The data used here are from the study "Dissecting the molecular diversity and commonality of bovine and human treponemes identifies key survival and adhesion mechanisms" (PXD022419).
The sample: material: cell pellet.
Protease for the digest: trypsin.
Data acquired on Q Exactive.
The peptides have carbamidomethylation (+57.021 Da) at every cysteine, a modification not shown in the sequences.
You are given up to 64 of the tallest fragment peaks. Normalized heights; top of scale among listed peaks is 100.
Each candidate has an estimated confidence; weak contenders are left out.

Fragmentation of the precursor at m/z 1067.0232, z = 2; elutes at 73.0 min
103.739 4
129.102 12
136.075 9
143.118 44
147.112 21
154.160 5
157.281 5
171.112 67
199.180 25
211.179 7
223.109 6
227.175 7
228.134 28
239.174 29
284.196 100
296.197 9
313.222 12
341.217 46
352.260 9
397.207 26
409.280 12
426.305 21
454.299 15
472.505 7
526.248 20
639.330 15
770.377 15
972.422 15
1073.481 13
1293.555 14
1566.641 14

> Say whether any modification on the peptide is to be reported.
No modification to report.

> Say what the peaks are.
147.112 (y1 +K), 397.207 (y3 +SY), 526.248 (y4 +E), 639.330 (y5 +L), 770.377 (y6 +M), 972.422 (y8 +SD), 1073.481 (y9 +T), 1293.555 (y11 +GY), 1566.641 (y14 +GTD), 171.112 (b2 +GI), 284.196 (b3 +L), 454.299 (b5 +IG), 129.102 (y1-H2O), 143.118 (a2), 426.305 (a5), 199.180 (int(IL-CO)), 227.175 (int(IL)), 228.134 (int(GLG)), 341.217 (int(IGLG)), 136.075 (immonium Y)

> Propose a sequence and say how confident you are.
1. GILIGLGTDGYTSDMLESYK, 0.99

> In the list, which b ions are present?
b2, b3 and b5.

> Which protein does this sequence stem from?
Selenium metabolism protein SsnA (HMPREF9195_02063, A0AA87NQC9, Treponema medium), residues 303 to 322.

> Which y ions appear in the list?
y1, y3, y4, y5, y6, y8, y9, y11 and y14.